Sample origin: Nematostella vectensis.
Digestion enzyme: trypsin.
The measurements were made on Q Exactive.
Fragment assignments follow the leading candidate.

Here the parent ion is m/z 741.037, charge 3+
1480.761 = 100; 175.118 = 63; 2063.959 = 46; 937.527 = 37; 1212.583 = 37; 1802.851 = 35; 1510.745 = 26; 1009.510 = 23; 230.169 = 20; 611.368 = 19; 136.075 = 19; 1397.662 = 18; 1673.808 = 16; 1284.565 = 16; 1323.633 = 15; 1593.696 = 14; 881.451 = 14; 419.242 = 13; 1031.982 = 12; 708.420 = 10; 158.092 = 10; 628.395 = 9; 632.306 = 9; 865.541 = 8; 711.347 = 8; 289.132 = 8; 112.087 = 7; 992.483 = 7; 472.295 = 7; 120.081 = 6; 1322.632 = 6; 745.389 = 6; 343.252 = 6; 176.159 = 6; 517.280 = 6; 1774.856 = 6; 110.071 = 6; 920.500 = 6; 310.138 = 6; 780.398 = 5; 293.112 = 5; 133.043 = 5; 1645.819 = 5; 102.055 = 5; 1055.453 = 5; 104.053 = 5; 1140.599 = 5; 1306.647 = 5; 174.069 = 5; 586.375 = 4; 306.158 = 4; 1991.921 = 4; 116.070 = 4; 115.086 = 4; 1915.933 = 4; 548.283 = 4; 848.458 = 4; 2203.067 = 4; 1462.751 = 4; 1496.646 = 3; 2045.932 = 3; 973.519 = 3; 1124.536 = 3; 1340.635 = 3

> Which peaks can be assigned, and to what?
175.118 y1, 306.158 y2, 419.242 y3, 548.283 y4, 711.347 y5, 881.451 y7, 1009.510 y8, 1124.536 y9, 1284.565 y10, 1496.646 y12, 1593.696 y13, 343.252 b1, 472.295 b2, 628.395 b3, 937.527 b6, 1212.583 b8, 1340.635 b9, 1397.662 b10, 1510.745 b11, 1673.808 b12, 1802.851 b13, 1915.933 b14, 158.092 y1-NH3, 289.132 y2-NH3, 992.483 y8-NH3, 611.368 b3-NH3, 708.420 b4-NH3, 920.500 b6-NH3, 1322.632 b9-H2O, 1645.819 a12, 1774.856 a13, 293.112 int(YE), 310.138 int(PPD), 102.055 immonium E, 104.053 immonium M, 112.087 immonium R-NH3, 133.043 immonium C(cam), 136.075 immonium Y, 230.169 whole tag

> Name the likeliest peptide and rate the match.
  (tmt)-LERPPDC(cam)DQGLYEIMR, confident, 99%

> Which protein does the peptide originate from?
Fibroblast growth factor receptor c (A3EXK6), residues 255 to 270 (shared; other genes: 1).

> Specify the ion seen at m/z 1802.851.
You are looking at b13 at m/z 1802.851, which corresponds to the first 13 residues (LERPPDCDQGLYE), charge 1+.

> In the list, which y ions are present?
y1, y2, y3, y4, y5, y7, y8, y9, y10, y12 and y13.

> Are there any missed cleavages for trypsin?
No missed cleavages.